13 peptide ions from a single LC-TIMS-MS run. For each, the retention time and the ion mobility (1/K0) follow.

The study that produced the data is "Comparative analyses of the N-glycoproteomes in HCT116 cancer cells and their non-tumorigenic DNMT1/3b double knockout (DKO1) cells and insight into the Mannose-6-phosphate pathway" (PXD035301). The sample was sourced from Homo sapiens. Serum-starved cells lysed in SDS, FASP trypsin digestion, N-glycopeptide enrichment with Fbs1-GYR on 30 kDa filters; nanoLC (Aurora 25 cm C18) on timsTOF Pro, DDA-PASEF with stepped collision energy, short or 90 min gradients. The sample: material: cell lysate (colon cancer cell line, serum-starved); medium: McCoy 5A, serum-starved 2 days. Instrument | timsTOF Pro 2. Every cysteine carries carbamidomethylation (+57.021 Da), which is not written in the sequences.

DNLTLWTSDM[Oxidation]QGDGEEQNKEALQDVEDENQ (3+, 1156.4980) RT 68.7 min; 1/K0 = 1.048
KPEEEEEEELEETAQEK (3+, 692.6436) RT 32.2 min; 1/K0 = 0.841
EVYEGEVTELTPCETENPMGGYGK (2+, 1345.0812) RT 64.3 min; 1/K0 = 1.281
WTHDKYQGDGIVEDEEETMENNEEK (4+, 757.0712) RT 45.5 min; 1/K0 = 0.858
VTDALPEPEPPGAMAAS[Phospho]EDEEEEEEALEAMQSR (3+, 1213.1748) RT 86.5 min; 1/K0 = 1.093
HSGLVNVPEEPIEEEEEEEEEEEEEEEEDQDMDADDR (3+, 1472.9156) RT 67.6 min; 1/K0 = 1.157
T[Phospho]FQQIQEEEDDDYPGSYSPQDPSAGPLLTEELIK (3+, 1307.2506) RT 91.5 min; 1/K0 = 1.128
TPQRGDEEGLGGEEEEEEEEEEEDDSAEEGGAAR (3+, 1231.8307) RT 37.9 min; 1/K0 = 1.048
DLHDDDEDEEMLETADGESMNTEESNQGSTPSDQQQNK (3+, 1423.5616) RT 53.8 min; 1/K0 = 1.157
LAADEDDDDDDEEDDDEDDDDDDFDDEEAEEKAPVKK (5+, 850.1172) RT 40.9 min; 1/K0 = 1.005
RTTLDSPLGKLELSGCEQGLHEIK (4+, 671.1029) RT 56.5 min; 1/K0 = 0.932
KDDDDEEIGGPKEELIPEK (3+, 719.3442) RT 37.8 min; 1/K0 = 0.853
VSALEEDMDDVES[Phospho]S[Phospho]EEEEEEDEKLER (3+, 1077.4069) RT 62.2 min; 1/K0 = 1.025